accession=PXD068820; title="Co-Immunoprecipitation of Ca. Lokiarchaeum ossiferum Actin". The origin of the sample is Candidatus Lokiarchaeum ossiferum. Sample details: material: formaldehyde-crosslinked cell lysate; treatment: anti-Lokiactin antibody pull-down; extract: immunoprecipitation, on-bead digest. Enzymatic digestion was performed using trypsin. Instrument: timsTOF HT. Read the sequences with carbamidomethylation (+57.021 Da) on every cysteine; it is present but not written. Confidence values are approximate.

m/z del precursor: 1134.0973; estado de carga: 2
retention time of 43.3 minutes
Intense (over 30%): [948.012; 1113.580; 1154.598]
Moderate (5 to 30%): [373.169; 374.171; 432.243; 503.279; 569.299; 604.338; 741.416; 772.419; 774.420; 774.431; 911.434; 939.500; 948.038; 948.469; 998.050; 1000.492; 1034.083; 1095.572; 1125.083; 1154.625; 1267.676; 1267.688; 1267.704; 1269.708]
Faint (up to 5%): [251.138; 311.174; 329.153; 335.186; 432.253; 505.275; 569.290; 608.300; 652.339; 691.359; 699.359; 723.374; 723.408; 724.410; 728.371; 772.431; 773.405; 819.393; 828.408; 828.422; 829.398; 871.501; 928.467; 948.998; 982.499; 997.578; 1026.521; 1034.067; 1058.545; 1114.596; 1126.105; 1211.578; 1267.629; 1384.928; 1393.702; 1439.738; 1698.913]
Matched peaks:
y3 335.19
y4 432.24
y5 503.28
y6 604.34
y8 772.42
y9 871.50
y12 1154.60
y13 1267.69
y18 1698.91
y20(2+) 948.01
b4 373.17
b6 569.29
b9 828.41
b11 1000.49
b12 1113.58
y20-NH3(2+) 939.50
b7-H2O 608.30
b10-H2O 911.43
b11-H2O 982.50
b12-H2O 1095.57
p-H2O(2+) 1125.08
First choice: SDAVPVGTTTAIPDAVPATAPSTK [strong]
PTMs: none | Chemical formula: C98H163N25O36 | Error: +4.8 ppm | Matched intensity: 61% | Cleavages seen: 11 of 23 | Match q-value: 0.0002 | Protein match: ATP-binding protein (NEF87_004730, A0ABY6HY34) | Location: 395-418 | Observed mass: 2266.180 Da | Order not fixed by the main ion series: S1-V4, P5-V6, G7-T9, T10-A11, P13-A15, P17-A18, S22-K24